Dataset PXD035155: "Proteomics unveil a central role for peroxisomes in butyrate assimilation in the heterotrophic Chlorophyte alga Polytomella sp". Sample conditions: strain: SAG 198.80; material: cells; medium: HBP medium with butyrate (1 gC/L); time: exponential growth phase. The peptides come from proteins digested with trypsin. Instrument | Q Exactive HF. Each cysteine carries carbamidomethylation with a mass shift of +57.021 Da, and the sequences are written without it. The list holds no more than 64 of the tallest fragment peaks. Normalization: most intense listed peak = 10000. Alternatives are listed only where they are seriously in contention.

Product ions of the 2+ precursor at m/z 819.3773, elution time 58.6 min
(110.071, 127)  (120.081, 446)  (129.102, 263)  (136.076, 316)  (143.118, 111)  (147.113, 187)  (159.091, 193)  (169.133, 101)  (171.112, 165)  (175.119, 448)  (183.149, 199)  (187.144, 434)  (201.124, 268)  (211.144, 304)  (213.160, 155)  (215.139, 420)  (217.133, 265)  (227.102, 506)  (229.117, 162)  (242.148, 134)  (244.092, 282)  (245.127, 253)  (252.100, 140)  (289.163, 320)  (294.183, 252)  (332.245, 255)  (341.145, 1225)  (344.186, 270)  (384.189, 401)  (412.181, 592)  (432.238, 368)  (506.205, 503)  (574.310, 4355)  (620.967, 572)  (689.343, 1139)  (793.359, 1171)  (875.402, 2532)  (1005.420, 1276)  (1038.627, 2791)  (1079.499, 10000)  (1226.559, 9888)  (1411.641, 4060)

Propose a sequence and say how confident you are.
PENAFGFWDWVGGR
ID confidence: 0.99
Other contenders: none

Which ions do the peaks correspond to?
1079.499  y9
1226.559  y10
574.310  y5
1411.641  y12
875.402  y7
341.145  b3
689.343  y6
412.181  b4
227.102  b2
506.205  GFWD internal
175.119  y1
120.081  immonium F
384.189  a4
289.163  y3
244.092  EN internal
159.091  immonium W